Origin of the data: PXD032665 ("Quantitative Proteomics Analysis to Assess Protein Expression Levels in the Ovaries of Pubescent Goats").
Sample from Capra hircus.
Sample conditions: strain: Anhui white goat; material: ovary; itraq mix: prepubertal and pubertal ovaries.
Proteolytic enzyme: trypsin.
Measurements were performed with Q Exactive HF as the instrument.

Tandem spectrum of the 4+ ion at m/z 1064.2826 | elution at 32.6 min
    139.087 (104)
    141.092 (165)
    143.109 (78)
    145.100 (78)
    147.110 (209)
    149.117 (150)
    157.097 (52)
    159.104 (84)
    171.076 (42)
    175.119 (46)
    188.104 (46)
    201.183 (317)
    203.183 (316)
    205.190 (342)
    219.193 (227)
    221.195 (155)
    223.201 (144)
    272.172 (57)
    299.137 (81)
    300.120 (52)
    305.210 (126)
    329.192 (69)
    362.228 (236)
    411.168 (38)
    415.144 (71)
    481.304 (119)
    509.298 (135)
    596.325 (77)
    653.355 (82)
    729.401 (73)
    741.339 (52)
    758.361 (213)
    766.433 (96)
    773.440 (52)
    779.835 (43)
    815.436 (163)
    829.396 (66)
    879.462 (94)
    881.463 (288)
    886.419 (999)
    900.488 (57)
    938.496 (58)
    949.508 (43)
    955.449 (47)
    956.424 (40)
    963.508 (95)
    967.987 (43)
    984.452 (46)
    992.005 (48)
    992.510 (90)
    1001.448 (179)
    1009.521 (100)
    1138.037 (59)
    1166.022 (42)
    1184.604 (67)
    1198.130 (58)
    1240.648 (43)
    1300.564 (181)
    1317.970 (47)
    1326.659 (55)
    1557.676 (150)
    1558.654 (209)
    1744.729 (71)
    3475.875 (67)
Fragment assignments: 175.119 [y1 +R], 272.172 [y2 +P], 329.192 [y3 +G], 758.361 [y7], 829.396 [y8 +A], 886.419 [y9 +G], 362.228 [b1 +[iTRAQ8plex]-G], 509.298 [b2 +F], 596.325 [b3 +S], 653.355 [b4 +G], 766.433 [b5 +L], 881.463 [b6 +D], 938.496 [b7 +G], 1009.521 [b8 +A], 963.508 [b15++], 992.005 [b16++ +G], 741.339 [y7-NH3], 481.304 [a2], 300.120 [int GEP[Oxidation]], 305.210 [intact tag], 992.510 [b16++ M+1]
Best candidate: [iTRAQ8plex]-GFSGLDGAK[iTRAQ8plex]GDAGP[Oxidation]AGPK[iTRAQ8plex]GEP[Oxidation]GSP[Oxidation]GENGAP[Oxidation]GQMGPR
Posterior probability: 25%
Competing matches: none